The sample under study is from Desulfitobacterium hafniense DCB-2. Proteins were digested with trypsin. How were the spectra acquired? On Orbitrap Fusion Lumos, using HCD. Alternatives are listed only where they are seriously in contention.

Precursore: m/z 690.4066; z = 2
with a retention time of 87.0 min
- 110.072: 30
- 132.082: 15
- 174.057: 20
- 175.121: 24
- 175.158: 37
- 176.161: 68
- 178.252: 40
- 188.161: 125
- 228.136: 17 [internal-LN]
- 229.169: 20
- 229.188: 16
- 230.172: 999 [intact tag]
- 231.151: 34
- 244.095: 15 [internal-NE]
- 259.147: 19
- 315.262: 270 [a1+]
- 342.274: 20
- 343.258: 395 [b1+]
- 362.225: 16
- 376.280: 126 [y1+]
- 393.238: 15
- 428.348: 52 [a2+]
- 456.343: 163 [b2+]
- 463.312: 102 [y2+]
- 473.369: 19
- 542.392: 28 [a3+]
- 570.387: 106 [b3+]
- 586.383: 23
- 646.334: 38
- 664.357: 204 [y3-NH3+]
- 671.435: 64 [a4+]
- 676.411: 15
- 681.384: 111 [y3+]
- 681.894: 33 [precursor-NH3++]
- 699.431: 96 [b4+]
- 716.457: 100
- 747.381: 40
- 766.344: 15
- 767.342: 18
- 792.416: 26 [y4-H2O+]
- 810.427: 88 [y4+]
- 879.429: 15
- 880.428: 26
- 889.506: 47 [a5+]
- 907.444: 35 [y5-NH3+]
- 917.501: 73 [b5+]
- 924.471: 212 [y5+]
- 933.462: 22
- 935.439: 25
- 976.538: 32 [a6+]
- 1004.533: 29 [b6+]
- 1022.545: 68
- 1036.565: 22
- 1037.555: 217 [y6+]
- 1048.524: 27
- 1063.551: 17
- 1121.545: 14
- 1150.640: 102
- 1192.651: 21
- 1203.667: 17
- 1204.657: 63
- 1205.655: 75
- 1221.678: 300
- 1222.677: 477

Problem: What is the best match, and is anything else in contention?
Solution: [TMT6plex]-LLNEW[Dioxidation]SK[TMT6plex]
P(correct): 90%

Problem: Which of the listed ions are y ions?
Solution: y1, y2, y3, y4, y5 and y6.

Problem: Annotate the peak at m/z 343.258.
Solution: The peak at m/z 343.258 belongs to b1+, i.e. the first residue (L), charge 1+.